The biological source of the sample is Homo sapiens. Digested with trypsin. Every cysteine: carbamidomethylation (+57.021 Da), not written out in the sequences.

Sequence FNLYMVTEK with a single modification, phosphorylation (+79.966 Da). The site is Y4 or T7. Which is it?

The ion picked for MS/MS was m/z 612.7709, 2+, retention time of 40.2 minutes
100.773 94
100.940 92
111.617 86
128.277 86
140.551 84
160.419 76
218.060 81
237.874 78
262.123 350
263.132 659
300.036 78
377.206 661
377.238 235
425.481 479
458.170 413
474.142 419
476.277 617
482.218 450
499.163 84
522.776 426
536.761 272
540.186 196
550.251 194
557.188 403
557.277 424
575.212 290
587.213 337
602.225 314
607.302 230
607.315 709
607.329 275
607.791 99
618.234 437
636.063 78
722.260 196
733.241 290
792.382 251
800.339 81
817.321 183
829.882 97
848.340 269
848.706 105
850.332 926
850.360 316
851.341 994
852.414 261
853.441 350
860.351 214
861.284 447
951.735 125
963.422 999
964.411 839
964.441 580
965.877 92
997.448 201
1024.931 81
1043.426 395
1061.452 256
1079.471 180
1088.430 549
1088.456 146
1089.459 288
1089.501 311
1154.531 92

The site turns out to be Y4: FNLY(+79.97)MVTEK. It is Y4, and not T7, that fits y3 at 377.206, y4 at 476.277 and y5 at 607.315.

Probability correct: 0.99
Annotation: b2 262.12 | y3 377.21 | y4 476.28 | y7++ 482.22 | y5 607.32 | b4 618.23 | b6 848.34 | y6 850.33 | y6 isotope 851.34 | y7 963.42